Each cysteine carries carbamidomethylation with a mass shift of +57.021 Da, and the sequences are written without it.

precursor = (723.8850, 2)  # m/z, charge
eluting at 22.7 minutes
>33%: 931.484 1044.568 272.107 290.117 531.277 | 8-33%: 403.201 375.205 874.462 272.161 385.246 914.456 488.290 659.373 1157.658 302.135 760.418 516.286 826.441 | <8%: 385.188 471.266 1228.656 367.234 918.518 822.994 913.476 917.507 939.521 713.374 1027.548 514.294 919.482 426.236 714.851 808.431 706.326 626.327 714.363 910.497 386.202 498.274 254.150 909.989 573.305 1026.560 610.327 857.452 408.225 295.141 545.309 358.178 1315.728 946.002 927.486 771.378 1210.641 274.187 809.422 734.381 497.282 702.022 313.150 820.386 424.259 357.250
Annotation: {"y10": 931.484, "y11": 1044.568, "b3-H2O": 272.107, "b3": 290.117, "y6": 531.277, "b4": 403.201, "a4": 375.205, "y9": 874.462, "SAL internal": 272.161, "SALL internal": 385.246, "y10-NH3": 914.456, "a5": 488.290, "y7": 659.373, "y12": 1157.658, "y8": 760.418, "b5": 516.286, "b4-H2O": 385.188, "y10-H2O": 913.476, "y11-NH3": 1027.548, "PGASL internal": 426.236, "LGNT internal": 386.202, "b5-H2O": 498.274, "SAL-H2O internal": 254.150, "b6": 573.305, "y11-H2O": 1026.560, "a6": 545.309, "y14": 1315.728, "b8-NH3": 771.378, "PGAS internal": 313.150}
Potential peptides:
1. MSALLGNTKPGASLS (prob. 0.99)
Chemical formula: C61H107N17O21S | Monoisotopic mass: 1445.7548 Da | Precursor error: +0.4 ppm | Explained intensity: 77% | Bonds covered: 8 of 14 | Taxon: Myxococcus xanthus | Cleavage: one end was not made by the enzyme | Order not fixed by the main ion series: S2-A3, P10-S15

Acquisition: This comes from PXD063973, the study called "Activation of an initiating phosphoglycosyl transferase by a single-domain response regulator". Organism of origin: Myxococcus xanthus DK 1622. The sample: strain: DK1622 background; material: cells. The proteins underwent trypsin digestion. Instrument: Orbitrap Exploris 480 (fragmentation by HCD).